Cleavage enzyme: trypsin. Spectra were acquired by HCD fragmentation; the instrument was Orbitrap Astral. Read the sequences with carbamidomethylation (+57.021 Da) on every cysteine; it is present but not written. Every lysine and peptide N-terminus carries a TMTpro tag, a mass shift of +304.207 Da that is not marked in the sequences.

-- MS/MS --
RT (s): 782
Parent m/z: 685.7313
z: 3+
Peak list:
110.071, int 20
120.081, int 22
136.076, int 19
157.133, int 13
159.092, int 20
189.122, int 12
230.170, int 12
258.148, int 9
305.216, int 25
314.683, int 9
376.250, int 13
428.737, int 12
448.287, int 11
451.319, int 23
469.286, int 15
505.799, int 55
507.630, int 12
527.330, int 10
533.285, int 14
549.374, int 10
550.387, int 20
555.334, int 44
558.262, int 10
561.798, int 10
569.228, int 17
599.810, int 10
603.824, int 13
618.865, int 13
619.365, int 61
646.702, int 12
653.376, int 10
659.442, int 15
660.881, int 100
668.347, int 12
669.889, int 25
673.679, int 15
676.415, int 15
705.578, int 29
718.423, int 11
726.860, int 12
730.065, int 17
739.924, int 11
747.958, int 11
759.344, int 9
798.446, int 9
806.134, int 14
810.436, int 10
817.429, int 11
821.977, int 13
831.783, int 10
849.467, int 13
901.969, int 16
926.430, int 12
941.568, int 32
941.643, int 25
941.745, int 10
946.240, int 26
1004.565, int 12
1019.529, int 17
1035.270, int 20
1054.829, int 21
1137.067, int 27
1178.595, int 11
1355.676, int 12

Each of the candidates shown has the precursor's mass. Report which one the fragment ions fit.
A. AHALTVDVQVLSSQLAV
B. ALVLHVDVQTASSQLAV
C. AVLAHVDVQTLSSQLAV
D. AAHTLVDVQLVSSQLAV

AVLAHVDVQTLSSQLAV, option C.

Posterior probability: 99%
Annotated peaks: b10-H2O²⁺ (660.881) | b9²⁺ (619.365) | b7²⁺ (505.799) | b8²⁺ (555.334) | b10²⁺ (669.889) | intact tag (305.216) | immonium H (110.071) | b4 (659.442) | b1 (376.250) | y2 (189.122) | b6²⁺ (448.287)